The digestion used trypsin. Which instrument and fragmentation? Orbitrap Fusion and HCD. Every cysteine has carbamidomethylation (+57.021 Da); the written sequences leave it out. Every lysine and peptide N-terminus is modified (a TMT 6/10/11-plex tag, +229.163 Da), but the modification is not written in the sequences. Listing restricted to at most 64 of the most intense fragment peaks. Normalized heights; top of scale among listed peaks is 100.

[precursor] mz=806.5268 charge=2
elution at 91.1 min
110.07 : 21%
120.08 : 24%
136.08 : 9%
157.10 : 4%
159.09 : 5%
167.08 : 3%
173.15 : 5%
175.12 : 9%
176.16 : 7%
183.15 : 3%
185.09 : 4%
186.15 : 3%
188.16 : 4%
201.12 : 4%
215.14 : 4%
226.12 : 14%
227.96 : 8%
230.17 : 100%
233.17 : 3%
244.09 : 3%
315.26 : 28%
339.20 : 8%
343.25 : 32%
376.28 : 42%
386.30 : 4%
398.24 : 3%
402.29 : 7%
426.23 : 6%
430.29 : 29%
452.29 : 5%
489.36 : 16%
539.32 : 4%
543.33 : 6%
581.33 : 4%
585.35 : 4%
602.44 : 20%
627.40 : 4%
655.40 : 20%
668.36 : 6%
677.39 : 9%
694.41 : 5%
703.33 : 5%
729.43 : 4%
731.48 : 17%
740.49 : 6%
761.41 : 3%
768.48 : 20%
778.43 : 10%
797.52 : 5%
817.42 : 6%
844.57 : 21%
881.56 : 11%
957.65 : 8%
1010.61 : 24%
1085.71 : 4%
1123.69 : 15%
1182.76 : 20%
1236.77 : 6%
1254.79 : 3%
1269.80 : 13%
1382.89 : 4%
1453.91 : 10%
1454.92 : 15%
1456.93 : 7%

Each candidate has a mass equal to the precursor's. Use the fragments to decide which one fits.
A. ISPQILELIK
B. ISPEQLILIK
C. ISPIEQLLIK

Answer: A
Matching the b and y ions to the spectrum gives 17 for A, 11 for B and 11 for C.

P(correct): 99%
Fragment annotation: internal SP-CO = 157.10, internal SP-H2O = 167.08, internal SP = 185.09, internal PQ = 226.12, whole tag = 230.17, a1 = 315.26, internal PQI = 339.20, b1 = 343.25, y1 = 376.28, a2 = 402.29, internal SPQI = 426.23, b2 = 430.29, internal PQIL = 452.29, y2 = 489.36, internal PQILE = 581.33, y3 = 602.44, a4 = 627.40, b4 = 655.40, internal PQILEL = 694.41, y4 = 731.48, a5 = 740.49, b5 = 768.48, precursor-H2O^2 = 797.52, y5 = 844.57, b6 = 881.56, y6 = 957.65, b7 = 1010.61, y7 = 1085.71, b8 = 1123.69, y8 = 1182.76, b9 = 1236.77, y9 = 1269.80